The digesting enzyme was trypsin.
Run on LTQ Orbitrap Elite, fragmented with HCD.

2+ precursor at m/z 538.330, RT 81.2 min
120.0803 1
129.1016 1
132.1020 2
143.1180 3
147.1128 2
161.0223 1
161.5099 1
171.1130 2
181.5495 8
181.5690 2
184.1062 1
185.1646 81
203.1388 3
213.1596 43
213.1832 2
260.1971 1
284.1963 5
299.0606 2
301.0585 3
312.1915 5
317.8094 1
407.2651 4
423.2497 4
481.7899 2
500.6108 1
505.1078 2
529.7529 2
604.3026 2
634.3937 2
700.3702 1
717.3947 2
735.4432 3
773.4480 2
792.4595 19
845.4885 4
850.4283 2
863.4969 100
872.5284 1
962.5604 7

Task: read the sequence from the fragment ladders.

The precursor m/z of 538.330 at charge 2+ translates to a neutral mass of 1074.645 Da.

y series, read from the C-terminus, beginning at water plus a proton (19.018):
y1 147.1128: +128.0950 = K
y2 260.1971: +113.0843 = L/I
y3 407.2651: +147.0680 = F
y5 634.3937: +227.1286 = tentatively A + R, or L/I + N, or Q + V, order unknown
y6 735.4432: +101.0495 = T
y7 792.4595: +57.0163 = G
y8 863.4969: +71.0374 = A
y9 962.5604: +99.0635 = V
Intact peptide (MH+) less the final y ion: 113.09 = L/I

b ladder, read from the N-terminal end, beginning with a proton (1.007):
b2 213.1596: +212.1523 = tentatively L/I + V, order unknown
b3 284.1963: +71.0367 = A

These steps get as far as LVAGT{227.1286}FLK, leaving the gaps open. Leu and Ile weigh the same, so both are written L.

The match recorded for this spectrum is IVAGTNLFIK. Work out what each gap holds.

- NL: calculated 227.127, observed 227.1286
Whole peptide: calculated 1074.644 Da, measured 1074.645.

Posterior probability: 99%
Fragment assignments:
- 120.0803: immonium F
- 129.1016: y1-H2O
- 143.1180: internal VA-CO
- 147.1128: y1
- 171.1130: internal VA
- 185.1646: a2
- 213.1596: b2
- 260.1971: y2
- 284.1963: b3
- 407.2651: y3
- 423.2497: y8-H2O^2+
- 481.7899: y9^2+
- 634.3937: y5
- 735.4432: y6
- 792.4595: y7
- 845.4885: y8-H2O
- 863.4969: y8
- 962.5604: y9